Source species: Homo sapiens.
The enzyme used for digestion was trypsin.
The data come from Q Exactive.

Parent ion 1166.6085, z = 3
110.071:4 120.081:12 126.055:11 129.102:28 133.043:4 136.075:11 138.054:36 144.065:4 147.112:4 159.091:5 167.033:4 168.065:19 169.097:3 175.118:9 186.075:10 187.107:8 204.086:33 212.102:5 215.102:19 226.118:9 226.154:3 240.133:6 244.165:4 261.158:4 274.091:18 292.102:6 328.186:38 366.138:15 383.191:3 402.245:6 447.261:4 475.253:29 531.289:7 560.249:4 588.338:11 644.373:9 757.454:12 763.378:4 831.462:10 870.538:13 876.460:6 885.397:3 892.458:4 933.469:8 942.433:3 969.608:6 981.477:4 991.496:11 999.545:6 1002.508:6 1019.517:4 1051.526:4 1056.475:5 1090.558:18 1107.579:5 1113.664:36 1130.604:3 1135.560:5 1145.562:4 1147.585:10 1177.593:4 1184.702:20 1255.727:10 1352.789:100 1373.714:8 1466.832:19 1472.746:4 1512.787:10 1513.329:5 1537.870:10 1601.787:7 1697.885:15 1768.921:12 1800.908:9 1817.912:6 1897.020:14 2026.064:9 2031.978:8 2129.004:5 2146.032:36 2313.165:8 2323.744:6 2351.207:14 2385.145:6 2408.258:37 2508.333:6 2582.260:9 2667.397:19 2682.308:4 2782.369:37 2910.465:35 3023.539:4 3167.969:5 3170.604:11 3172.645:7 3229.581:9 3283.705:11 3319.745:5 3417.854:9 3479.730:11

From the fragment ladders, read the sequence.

For precursor m/z 1166.6085 and charge 3+: neutral mass 3496.804 Da.

From a start of water plus a proton (19.018), the y ions read from the C-terminal end:
y1 175.118: +156.100 = R
y3 402.245: +227.127 = a gap that fits A + R, or L/I + N, or Q + V (order open)
y4 531.289: +129.044 = E
y5 644.373: +113.084 = L/I
y6 757.454: +113.081 = L/I
y7 870.538: +113.084 = L/I
y8 969.608: +99.070 = V
y10 1113.664: +144.056 = a gap that fits G + S (order open)
y11 1184.702: +71.038 = A
y12 1255.727: +71.025 = A
y13 1352.789: +97.062 = P
y14 1466.832: +114.043 = N
y15 1537.870: +71.038 = A
y16 1697.885: +160.015 = C(+57.02)
y17 1768.921: +71.036 = A
y18 1897.020: +128.099 = K
y19 2026.064: +129.044 = E
y? 2408.258: +382.194 = a gap, not read here
y? 2782.369: +374.111 = a gap, not read here
y? 2910.465: +128.096 = K
y? 3023.539: +113.074 = L/I
y? 3170.604: +147.065 = F
y? 3283.705: +113.101 = L/I
End of the y ladder to MH+: 214.11 = a gap that fits D + V (order open)

b series (read from the N-terminus; start 1.007, a proton):
b2 215.102: +214.095 = a gap that fits D + V (order open)
b3 328.186: +113.084 = L/I
b4 475.253: +147.067 = F
b5 588.338: +113.085 = L/I
b7 831.462: +243.124 = a gap that fits D + K, or R + S (order open)
b8 991.496: +160.034 = C(+57.02)
b9 1090.558: +99.062 = V
b10 1147.585: +57.027 = G
b? 1472.746: +325.161 = a gap, not read here
b? 1601.787: +129.041 = E
b? 1800.908: +199.121 = a gap that fits A + K (order open)
b? 2031.978: +231.070 = a gap that fits A + C(+57.02) (order open)
b? 2146.032: +114.054 = N
b? 2385.145: +239.113 = a gap, not read here

Between the cleavages of b 831.462 and y 2782.369, by the precursor mass: 115.01 = D

Reading, N- to C-terminus: [214.095 Da]LFLKDC(+57.02)VG[325.161 Da]EKAC(+57.02)ANPAA[144.056 Da]VLLLE[227.127 Da]R (unresolved stretches are given as masses). L is written for L/I.

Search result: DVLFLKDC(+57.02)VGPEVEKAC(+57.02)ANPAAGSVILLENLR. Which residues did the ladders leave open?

214.095 Da is DV, whose residues add up to 214.095.
325.161 Da is PEV, whose residues add up to 325.164.
144.056 Da is GS, whose residues add up to 144.053.
227.127 Da is NL, whose residues add up to 227.127.
Peptide mass: 3496.806 Da (calculated).

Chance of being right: 0.99
Interpreted peaks:
120.081  F immonium
133.043  C(cam) immonium
169.097  int PA
175.118  y_1
187.107  a_2
212.102  int NP
215.102  b_2
240.133  int PAA
261.158  int LF
328.186  b_3
383.191  int VGPE
402.245  y_3
447.261  a_4
475.253  b_4
531.289  y_4
588.338  b_5
644.373  y_5
757.454  y_6
831.462  b_7
870.538  y_7
876.460  y_17-NH3++
892.458  b_16-NH3++
969.608  y_8
991.496  b_8
1090.558  b_9
1113.664  y_10
1147.585  b_10
1184.702  y_11
1255.727  y_12
1352.789  y_13
1466.832  y_14
1472.746  b_13
1537.870  y_15
1601.787  b_14
1697.885  y_16
1768.921  y_17
1800.908  b_16
1897.020  y_18
2026.064  y_19
2031.978  b_18
2129.004  b_19-NH3
2146.032  b_19
2351.207  y_22
2385.145  b_22
2408.258  y_23
2667.397  y_25
2782.369  y_26
2910.465  y_27
3023.539  y_28
3170.604  y_29
3283.705  y_30